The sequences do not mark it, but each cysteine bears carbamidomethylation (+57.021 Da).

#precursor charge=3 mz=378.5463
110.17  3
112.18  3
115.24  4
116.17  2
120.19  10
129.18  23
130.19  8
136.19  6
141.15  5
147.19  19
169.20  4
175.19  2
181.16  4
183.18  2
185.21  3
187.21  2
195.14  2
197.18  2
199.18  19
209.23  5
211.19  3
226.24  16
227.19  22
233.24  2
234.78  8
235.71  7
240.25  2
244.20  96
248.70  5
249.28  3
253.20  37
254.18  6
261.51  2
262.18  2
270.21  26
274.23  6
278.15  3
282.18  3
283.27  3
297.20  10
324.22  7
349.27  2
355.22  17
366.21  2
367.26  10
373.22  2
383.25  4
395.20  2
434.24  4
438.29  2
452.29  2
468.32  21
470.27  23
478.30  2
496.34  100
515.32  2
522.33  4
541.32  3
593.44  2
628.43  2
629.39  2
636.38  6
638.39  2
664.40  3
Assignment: LRPEPAPEPK (confidence 99%)
Modifications: none
Calculated monoisotopic mass: 1132.6241 Da
Mass error: -6.2 ppm
Explained intensity: 71%
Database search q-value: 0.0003
Protein's organism: Prymnesium parvum
Measured neutral mass: 1132.617 Da
Order taken from the database: L1-R2, P7-E8
Explained peaks: 147.19 [y1 +K]; 244.20 [y2 +P]; 470.27 [y4 +PE]; 541.32 [y5 +A]; 638.39 [y6 +P]; 270.21 [b2 +LR]; 367.26 [b3 +P]; 496.34 [b4 +E]; 248.70 [b4(2+)]; 297.20 [b5(2+) +P]; 664.40 [b6 +A]; 129.18 [y1-18]; 226.24 [y2-18]; 227.19 [y2-17]; 355.22 [y3-18]; 253.20 [b2-17]; 349.27 [b3-18]; 468.32 [a4]

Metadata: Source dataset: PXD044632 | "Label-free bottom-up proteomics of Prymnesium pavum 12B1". Sample from Prymnesium parvum. Experimental condition: strain: 12B1; material: lyophilized cell pellet; extract: tryptic peptides (urea/SDS lysate). Protease for the digest: trypsin. The instrument was Orbitrap Fusion, and the fragmentation method was HCD. The fragment scans are low resolution (about ±0.5 m/z).